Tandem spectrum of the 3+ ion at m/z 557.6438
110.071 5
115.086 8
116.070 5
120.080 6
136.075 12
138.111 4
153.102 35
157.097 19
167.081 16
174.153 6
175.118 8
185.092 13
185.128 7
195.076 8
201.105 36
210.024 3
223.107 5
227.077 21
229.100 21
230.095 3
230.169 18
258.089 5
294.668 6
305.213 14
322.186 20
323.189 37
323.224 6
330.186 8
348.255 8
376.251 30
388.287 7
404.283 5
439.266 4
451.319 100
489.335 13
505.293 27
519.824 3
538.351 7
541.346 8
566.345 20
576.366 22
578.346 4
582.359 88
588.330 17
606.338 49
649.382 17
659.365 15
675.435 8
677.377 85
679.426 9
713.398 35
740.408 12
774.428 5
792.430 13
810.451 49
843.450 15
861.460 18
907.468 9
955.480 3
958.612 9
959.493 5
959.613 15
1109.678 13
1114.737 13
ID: (+304.21)-AETAPSPMMK(+304.21) [99%]
Molecular formula: C60[13C]14H125N13[15N]4O21S2
Mass error: +4.0 ppm
Explained intensity: 61%
Precursor neutral mass: 1669.910 Da
Order taken from the database: none
Assignments: 157.097 (internal PS-CO); 167.081 (internal PS-H2O); 185.092 (internal PS); 201.105 (internal PM-CO); 229.100 (internal PM); 305.213 (whole tag); 348.255 (a1); 376.251 (b1); 451.319 (y1); 505.293 (b2); 578.346 (a3); 582.359 (y2); 588.330 (b3-H2O); 606.338 (b3); 649.382 (a4); 659.365 (b4-H2O); 677.377 (b4); 713.398 (y3); 774.428 (b5); 810.451 (y4); 843.450 (b6-H2O); 861.460 (b6)

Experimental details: Protease used: trypsin. Acquisition instrument: Orbitrap Exploris 480. The peak lists were processed by MaxQuant, which moves fragments of known charge to their 1+ m/z.